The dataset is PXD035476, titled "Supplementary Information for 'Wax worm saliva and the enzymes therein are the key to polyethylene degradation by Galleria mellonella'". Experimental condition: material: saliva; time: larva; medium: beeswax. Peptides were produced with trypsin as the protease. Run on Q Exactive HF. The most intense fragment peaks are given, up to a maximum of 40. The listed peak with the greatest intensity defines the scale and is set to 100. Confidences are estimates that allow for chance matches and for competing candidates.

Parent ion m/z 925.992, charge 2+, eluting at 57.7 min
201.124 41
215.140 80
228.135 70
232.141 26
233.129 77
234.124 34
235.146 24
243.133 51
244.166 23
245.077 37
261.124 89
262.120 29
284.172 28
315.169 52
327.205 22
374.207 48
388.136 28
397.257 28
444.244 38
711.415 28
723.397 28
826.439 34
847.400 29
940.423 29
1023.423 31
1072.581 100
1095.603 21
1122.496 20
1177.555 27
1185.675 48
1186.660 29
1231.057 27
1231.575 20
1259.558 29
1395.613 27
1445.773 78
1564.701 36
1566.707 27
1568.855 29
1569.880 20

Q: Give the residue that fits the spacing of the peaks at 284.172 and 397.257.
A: A difference of 113.085 is observed; it matches leucine or isoleucine (L/I), residue mass 113.084.

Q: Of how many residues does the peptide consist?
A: Its length is 15 residues.

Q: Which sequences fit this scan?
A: EIYPYLFVDSNILHK
Match probability: 0.99
Other possibilities: nothing close

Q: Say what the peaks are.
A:
mz,ion
215.14,a2
243.13,b2
284.17,y2
315.17,SNI internal
374.21,IYP internal
397.26,y3
711.42,y6
723.40,y12^2
826.44,y7
1072.58,y9
1185.68,y10
1445.77,y12

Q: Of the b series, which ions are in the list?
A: b2.

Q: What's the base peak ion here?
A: Assignment for m/z 1072.581: y9, i.e. the last 9 residues (FVDSNILHK), charge 1+.

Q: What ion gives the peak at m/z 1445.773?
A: Peak at m/z 1445.773, assigned y12: the last 12 residues (PYLFVDSNILHK), charge 1+.

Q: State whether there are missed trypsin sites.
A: Zero missed sites.